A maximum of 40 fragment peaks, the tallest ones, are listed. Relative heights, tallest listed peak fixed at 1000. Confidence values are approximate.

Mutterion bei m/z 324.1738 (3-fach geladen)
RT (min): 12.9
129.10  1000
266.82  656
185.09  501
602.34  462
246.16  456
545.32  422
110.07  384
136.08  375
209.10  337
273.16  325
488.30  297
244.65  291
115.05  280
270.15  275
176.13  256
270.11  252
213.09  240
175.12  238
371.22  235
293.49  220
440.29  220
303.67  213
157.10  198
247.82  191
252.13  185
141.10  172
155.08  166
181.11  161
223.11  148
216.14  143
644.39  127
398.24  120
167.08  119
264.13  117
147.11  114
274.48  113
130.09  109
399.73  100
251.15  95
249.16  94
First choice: DPGVGGK[+114.0429]AR [confident, 99%]
Molecular formula: C39H67N15O14; Precursor mass error: +0.4 ppm; Explained intensity: 33%; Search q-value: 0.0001; From protein: tRNA (34-2'-O)-methyltransferase regulator WDR6 (WDR6, Q9NNW5); Species: Homo sapiens; Observed mass: 969.500 Da; Stretches of unproven order: D1-P2
Interpreted peaks: 185.09 = a2, 602.34 = y5, 246.16 = y2, 545.32 = y4, 273.16 = y4²⁺, 488.30 = y3, 244.65 = y3²⁺, 270.11 = b3, 213.09 = b2, 175.12 = y1

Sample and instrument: The sample derives from Homo sapiens. Sample conditions: strain: U2OS; material: cells; treatment: MG132 (proteasome inhibitor); dose: 10 µM; time: 4 h; medium: DMEM with 10% fetal bovine serum; extract: diGly (K-ε-GG) antibody enrichment; fraction: pool P2. Proteins were subjected to digestion with trypsin. Tandem mass spectra were obtained on Q Exactive by means of HCD fragmentation.